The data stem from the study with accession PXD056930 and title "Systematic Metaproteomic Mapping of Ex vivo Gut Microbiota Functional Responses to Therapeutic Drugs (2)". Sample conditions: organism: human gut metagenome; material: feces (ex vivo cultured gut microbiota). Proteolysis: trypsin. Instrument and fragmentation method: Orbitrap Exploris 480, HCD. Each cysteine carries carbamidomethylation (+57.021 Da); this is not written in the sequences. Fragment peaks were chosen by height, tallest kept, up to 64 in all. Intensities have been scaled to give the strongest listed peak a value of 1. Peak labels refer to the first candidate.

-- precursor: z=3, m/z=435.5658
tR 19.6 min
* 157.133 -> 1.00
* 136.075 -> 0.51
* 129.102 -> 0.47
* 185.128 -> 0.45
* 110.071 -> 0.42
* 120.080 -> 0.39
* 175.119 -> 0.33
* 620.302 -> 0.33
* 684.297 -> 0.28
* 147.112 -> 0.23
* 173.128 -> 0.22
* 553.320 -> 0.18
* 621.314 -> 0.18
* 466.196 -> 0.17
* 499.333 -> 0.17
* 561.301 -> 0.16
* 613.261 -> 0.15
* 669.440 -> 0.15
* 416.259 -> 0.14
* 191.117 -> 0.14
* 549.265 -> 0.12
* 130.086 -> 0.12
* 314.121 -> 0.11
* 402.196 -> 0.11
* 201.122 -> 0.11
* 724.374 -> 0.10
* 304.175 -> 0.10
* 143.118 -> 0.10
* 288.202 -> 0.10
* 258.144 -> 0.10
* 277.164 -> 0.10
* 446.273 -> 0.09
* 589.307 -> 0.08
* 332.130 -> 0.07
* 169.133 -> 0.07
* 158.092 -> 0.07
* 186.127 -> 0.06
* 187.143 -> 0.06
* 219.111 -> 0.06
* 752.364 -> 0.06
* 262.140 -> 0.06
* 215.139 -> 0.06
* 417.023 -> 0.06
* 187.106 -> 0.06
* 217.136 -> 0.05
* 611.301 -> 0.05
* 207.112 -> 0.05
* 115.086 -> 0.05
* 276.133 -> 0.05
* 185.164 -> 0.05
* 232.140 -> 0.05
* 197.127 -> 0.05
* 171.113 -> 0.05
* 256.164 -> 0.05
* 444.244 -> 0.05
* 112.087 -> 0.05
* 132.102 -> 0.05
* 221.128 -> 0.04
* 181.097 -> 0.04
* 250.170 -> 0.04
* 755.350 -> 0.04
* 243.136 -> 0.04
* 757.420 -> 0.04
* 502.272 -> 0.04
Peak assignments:
- y_1, 175.119
- y_2, 288.202
- y_3, 416.259
- y_4, 553.320
- y_4^2, 277.164
- b_2, 304.175
- b_4, 502.272
- b_5, 589.307
- b_6, 752.364
- y_1-NH3, 158.092
- a_6, 724.374
- imm. H, 110.071
- imm. R-NH3, 112.087
- imm. F, 120.080
- imm. Y, 136.075
Leading candidate: RFPTSYHQLR (0.99)
Mods: none
Monoisotopic mass: 1303.6786 Da
Mass error: -2.3 ppm
Intensity explained: 30%
Order taken from the database: R1-F2, P3-T4